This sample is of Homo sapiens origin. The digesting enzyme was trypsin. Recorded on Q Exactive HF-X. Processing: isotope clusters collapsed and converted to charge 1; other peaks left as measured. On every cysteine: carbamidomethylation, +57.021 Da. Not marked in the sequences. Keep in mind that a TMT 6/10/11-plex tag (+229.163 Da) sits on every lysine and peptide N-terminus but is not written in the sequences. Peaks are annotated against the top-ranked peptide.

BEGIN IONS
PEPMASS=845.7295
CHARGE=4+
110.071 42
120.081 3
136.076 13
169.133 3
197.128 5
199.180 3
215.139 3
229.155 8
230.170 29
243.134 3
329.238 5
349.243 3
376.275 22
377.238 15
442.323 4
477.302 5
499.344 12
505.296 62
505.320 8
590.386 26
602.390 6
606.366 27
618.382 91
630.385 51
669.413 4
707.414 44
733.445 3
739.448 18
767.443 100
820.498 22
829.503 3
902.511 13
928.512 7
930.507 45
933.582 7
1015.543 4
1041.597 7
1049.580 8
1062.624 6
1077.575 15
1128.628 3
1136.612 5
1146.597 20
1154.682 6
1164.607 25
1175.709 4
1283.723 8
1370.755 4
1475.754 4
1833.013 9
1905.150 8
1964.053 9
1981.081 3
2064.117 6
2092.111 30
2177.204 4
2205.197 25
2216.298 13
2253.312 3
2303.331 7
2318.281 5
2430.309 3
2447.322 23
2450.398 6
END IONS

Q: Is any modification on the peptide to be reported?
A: No, none.

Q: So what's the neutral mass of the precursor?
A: That works out to 3378.889 Da: (m/z − 1.00728) × 4.

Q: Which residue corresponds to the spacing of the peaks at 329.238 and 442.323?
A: Peak-to-peak difference 113.085; matches leucine or isoleucine (L/I), residue mass 113.084.

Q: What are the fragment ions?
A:
ion	m/z
y1+	376.275
y2+	505.320
y3+	606.366
y4+	707.414
y5+	820.498
y6+	933.582
y7+	1062.624
y8+	1175.709
y12+	1905.150
y15+	2216.298
y16+	2303.331
y17+	2450.398
b1+	329.238
b2+	442.323
b3+	499.344
b4+	630.385
b5+	767.443
b6+	930.507
b7+	1077.575
b8+	1164.607
b11+	1475.754
b12+	1833.013
b13+	1964.053
b14+	2092.111
b15+	2205.197
b16+	2318.281
b17+	2447.322
b8-H2O+	1146.597
b17-NH3+	2430.309
a4+	602.390
a5+	739.448
a6+	902.511
a7+	1049.580
a8+	1136.612
a14+	2064.117
a15+	2177.204
PV-CO internal	169.133
PV internal	197.128
IT internal	215.139
LE internal	243.134
PVDK internal	669.413
PVDKMQ internal	928.512
imm H	110.071
imm F	120.081
imm Y	136.076
intact tag	230.170

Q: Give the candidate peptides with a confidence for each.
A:
#1 VIGMHYFSPVDKMQLLEIITTEK, probability 99%